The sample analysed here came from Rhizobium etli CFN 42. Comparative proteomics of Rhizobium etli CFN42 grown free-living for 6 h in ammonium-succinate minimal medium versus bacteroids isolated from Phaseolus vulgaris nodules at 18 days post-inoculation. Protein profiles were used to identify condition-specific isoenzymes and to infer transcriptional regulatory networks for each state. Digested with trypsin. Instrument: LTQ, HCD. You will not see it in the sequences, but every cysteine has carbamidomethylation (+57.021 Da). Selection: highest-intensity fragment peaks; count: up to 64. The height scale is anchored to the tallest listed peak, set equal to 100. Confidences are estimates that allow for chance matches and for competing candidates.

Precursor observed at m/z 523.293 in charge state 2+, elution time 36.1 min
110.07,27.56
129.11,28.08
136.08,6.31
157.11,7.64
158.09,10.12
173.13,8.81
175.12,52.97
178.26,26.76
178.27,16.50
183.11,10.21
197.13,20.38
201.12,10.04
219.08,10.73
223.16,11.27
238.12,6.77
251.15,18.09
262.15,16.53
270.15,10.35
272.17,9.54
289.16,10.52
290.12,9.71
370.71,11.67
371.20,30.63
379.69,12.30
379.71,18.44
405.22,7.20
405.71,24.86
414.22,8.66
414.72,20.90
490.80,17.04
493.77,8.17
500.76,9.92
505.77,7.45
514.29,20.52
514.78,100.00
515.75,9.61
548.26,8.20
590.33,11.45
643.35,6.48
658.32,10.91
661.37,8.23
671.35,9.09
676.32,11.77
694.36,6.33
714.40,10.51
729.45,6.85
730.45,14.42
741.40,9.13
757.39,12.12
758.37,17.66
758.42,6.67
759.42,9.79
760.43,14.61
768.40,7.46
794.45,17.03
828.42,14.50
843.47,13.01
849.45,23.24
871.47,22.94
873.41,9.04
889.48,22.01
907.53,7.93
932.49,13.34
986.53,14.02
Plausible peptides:
1) RESLGQSLR 99%
Molecular formula: C42H76N16O15
Share of listed intensity explained: 29%
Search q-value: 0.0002
Taxon: Rhizobium etli
Ion assignments:
514.78,p-NH3++
175.12,y1
871.47,b8
889.48,y8
514.29,p-H2O++
760.43,y7
843.47,a8
158.09,y1-NH3
671.35,b6
157.11,y1-H2O
643.35,a6